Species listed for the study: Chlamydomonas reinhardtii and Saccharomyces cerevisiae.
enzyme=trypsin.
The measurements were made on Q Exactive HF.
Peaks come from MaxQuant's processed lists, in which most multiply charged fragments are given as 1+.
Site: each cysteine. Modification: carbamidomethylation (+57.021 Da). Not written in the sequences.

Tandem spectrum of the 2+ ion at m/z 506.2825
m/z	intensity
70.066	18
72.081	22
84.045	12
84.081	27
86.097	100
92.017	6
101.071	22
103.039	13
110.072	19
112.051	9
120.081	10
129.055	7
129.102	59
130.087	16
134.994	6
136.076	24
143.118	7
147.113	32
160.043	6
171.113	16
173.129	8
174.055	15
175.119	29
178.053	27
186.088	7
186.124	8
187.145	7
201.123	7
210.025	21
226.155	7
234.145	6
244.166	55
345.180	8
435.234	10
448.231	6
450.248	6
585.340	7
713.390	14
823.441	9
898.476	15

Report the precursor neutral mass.
1010.550 Da, where the mass equals 2 times (m/z − 1.00728).

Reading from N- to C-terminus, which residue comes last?
It is lysine (K).

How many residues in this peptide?
The peptide is 9 residues long.

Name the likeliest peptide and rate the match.
LGQQNNLPK (confidence 0.99)

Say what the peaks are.
70.066 immonium P, 84.045 immonium Q-NH3, 84.081 immonium K-NH3, 86.097 immonium L/I, 101.071 immonium Q, 129.102 y1-H2O, 130.087 y1-NH3, 143.118 a2, 147.113 y1, 171.113 b2, 226.155 y2-H2O, 244.166 y2, 585.340 y5, 713.390 y6, 898.476 y8